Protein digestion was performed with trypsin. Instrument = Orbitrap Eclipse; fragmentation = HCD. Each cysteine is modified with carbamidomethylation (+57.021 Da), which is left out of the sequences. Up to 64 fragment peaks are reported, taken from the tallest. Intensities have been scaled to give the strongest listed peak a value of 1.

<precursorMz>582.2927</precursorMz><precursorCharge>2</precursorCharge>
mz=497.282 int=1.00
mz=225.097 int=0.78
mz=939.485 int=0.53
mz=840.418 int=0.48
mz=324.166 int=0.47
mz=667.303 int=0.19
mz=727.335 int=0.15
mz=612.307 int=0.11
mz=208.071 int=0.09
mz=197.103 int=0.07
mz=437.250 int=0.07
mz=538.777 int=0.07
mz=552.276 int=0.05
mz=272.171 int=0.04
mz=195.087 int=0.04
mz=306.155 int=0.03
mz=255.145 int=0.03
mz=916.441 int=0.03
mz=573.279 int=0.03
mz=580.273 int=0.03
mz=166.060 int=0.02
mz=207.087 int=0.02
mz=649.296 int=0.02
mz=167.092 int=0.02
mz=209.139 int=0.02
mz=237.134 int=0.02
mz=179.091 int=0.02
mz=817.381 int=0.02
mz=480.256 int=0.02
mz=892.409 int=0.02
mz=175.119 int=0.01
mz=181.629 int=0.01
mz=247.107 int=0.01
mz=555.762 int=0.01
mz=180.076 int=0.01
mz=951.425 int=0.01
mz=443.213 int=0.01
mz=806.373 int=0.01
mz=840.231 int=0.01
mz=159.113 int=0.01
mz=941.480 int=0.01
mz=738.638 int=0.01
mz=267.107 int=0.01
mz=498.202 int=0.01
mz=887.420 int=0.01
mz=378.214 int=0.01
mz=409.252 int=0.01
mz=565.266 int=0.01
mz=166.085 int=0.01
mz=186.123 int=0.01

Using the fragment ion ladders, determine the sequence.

Neutral precursor mass: 1162.571 Da, from m/z 582.2927 at charge 2+.

y series, read from the C-terminus, beginning at water plus a proton (19.018):
y1 175.119: +156.101 = R
y2 272.171: +97.052 = P
y4 497.282: +225.111 = a gap that may be P + Q (this step gives no order)
y5 612.307: +115.025 = D
y6 727.335: +115.028 = D
y7 840.418: +113.083 = L/I
y8 939.485: +99.067 = V
What remains between the final y ion and the whole peptide (MH+)? 224.09 = a gap that may be H + S (this step gives no order)

b ladder from the N-terminus, baseline proton = 1.007:
b2 225.097: +224.090 = a gap that may be H + S (this step gives no order)
b3 324.166: +99.069 = V
b4 437.250: +113.084 = L/I
b5 552.276: +115.026 = D
b6 667.303: +115.027 = D
b8 892.409: +225.106 = a gap that may be P + Q (this step gives no order)
From: last b ion; to: whole peptide (MH+ - H2O); difference: 253.16 = a gap that may be P + R (this step gives no order)

From these steps alone: {224.090}VLDD{225.106}PR. Any L could be I.

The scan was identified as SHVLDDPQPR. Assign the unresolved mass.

224.090: SH, 224.091 by calculation
225.106: PQ, 225.111 by calculation
Its calculated mass is 1162.573 Da, and the precursor gives 1162.571.

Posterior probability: 99%
Matched peaks: 175.119 is y1, 197.103 is a2, 207.087 is b2-H2O, 209.139 is internal HV-CO, 225.097 is b2, 237.134 is internal HV, 255.145 is y2-NH3, 272.171 is y2, 306.155 is b3-H2O, 324.166 is b3, 409.252 is a4, 437.250 is b4, 443.213 is internal VLDD, 480.256 is y4-NH3, 497.282 is y4, 538.777 is y9++, 552.276 is b5, 612.307 is y5, 649.296 is b6-H2O, 667.303 is b6, 727.335 is y6, 840.418 is y7, 892.409 is b8, 939.485 is y8